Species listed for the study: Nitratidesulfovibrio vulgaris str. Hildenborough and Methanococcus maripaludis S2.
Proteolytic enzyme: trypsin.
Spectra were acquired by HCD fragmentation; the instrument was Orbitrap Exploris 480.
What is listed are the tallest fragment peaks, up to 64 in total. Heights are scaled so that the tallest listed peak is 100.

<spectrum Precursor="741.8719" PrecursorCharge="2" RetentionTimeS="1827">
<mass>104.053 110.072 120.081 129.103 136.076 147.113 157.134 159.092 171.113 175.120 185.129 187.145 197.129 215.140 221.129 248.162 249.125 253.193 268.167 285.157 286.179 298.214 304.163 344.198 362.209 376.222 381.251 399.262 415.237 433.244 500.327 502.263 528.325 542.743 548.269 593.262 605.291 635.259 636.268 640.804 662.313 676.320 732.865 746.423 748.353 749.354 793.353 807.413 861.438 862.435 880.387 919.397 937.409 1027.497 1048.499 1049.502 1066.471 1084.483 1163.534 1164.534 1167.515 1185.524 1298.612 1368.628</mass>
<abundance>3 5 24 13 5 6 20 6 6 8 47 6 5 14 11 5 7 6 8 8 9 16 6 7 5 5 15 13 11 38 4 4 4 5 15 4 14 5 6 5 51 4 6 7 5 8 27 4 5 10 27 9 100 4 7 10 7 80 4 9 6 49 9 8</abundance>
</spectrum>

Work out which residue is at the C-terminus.
Lysine, written K.

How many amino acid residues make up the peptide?
16 residues.

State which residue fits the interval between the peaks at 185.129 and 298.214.
Between the peaks lies a gap of 113.085, matching leucine or isoleucine (L/I), for which the residue mass is 113.084.

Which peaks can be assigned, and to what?
147.113 → y1 +K
248.162 → y2 +T
376.222 → y4 +GA
433.244 → y5 +G
548.269 → y6 +N(deam)
605.291 → y7 +G
662.313 → y8 +G
793.353 → y9 +M
880.387 → y10 +S
937.409 → y11 +G
1084.483 → y12 +F
542.743 → y12^2
1185.524 → y13 +T
593.262 → y13^2
1298.612 → y14 +L
185.129 → b2 +LA
298.214 → b3 +L
399.262 → b4 +T
1164.534 → b13
129.103 → y1-18
919.397 → y11-18
1066.471 → y12-18
1167.515 → y13-18
640.804 → y14-18^2
676.320 → y15-18^2
381.251 → b4-18
528.325 → b5-18
157.134 → a2
732.865 → prec-18^2
187.145 → int. LT-28
197.129 → int. LT-18
215.140 → int. LT
221.129 → int. TF-28
249.125 → int. TF
268.167 → int. ALT-18
286.179 → int. ALT
344.198 → int. LTF-18
362.209 → int. LTF
104.053 → imm. M
120.081 → imm. F

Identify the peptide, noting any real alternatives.
LALTFGSMGGN(deam)GGATK 0.99

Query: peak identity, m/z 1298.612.
Assignment for m/z 1298.612: y14, i.e. the last 14 residues (LTFGSMGGNGGATK), charge 1+.